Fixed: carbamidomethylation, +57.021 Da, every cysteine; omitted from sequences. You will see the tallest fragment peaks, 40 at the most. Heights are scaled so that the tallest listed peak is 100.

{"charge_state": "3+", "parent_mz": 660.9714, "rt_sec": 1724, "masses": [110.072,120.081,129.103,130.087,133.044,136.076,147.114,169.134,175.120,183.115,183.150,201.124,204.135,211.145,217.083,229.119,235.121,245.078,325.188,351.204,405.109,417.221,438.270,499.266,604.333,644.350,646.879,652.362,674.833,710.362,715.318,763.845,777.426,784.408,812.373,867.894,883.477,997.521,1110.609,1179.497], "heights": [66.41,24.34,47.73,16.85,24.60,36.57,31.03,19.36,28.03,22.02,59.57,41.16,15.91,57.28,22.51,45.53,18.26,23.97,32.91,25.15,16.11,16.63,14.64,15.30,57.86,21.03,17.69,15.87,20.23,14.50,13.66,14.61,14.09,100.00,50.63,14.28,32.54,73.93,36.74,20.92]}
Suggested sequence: LDEPPHICWDETHFGK (0.99)
Mods: only the fixed ones
Elemental formula: C89H125N23O27S
Precursor mass error: +4.4 ppm
Backbone bonds with an ion: 8 of 15
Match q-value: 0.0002
Organism: Homo sapiens
Observed mass: 1979.892 Da
Explained peaks: b7-H2O 784.408, Imm-H 110.072, y13^2+ 812.373, y1-H2O 129.103, b2 229.119, a2 201.124, y1 147.114, y3 351.204, Imm-C(cam) 133.044, Imm-F 120.081, y9 1179.497, y1-NH3 130.087, y2 204.135, y12^2+ 763.845, y14-H2O^2+ 867.894, y11^2+ 715.318

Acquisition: In terms of species, the sample is from Homo sapiens. The sample: strain: 293T; material: cell lysate; genotype: FLAG-DDHD2 overexpression; treatment: oleic acid; extract: anti-FLAG immunoprecipitation. Peptides were generated by digestion with trypsin. Mass spectrometer Orbitrap Fusion Lumos, fragmentation HCD.